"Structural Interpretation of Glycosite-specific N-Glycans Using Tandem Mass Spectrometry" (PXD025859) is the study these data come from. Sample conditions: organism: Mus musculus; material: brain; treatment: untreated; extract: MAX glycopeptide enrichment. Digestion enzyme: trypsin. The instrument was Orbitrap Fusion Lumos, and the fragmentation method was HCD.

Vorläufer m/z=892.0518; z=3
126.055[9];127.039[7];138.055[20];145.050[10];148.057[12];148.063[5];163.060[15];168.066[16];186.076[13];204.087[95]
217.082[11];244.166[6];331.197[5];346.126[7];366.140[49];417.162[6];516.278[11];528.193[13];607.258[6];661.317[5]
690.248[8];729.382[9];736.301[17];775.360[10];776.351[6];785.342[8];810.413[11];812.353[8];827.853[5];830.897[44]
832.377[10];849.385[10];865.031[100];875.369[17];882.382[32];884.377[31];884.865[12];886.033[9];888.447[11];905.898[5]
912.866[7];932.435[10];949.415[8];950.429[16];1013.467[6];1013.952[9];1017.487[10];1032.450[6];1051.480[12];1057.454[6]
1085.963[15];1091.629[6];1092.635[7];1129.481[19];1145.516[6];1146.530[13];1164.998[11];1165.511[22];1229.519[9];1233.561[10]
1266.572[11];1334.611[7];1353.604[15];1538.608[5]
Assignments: y17(2+) = 827.85, y19(2+) +GV = 905.90, y20(2+) +S = 949.42, y22(2+) +SE = 1057.45, y23(2+) +G = 1085.96, y24(2+) +S = 1129.48, y25(2+) +A = 1165.00, y26(2+) +E = 1229.52, b2 +SE = 217.08, b3 +E = 346.13, b4 +A = 417.16, p-H2O(3+) = 886.03
Likeliest peptide: SEEASGSESGVSSSSGDGPSAGSEMDKR
Certainty: strong
Modifications: none
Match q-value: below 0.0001
Species: Mus musculus
Stretches of unproven order: S1-E2, S7-E8, G10-V11, S12-R28
Further peaks fit a co-eluting peptide: SASSDTSEELNSQDSPK, charge 2, m/z 891.39; its peaks: y2 = 244.17, y3 = 331.20, y6 = 661.32, y7 = 775.36, y8 = 888.45, y9 = 1017.49, y10 = 1146.53, y11 = 1233.56, y12 = 1334.61, b15 = 1538.61